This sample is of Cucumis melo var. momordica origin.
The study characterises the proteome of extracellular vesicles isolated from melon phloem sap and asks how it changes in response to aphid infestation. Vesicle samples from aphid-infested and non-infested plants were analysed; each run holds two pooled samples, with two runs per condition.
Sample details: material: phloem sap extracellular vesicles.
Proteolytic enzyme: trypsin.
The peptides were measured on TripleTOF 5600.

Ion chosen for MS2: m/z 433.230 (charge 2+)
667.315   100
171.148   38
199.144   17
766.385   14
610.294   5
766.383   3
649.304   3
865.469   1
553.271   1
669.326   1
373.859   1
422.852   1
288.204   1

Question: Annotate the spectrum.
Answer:
553.271	y4
610.294	y5
667.315	y6
766.385	y7
199.144	b2
649.304	y6-H2O
171.148	a2

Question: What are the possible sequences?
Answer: VVGGTNYR 99%

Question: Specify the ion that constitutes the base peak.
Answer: m/z 667.315 represents y6, namely the last 6 residues (GGTNYR), charge 1+.

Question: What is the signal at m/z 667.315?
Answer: Peak m/z 667.315 -> y6: the last 6 residues (GGTNYR), charge 1+.

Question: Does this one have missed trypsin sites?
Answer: Missed sites: 0.

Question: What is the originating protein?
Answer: Cysteine proteinase inhibitor 1 (E5676_scaffold202G002010, A0A5A7SH83), residues 50 to 57.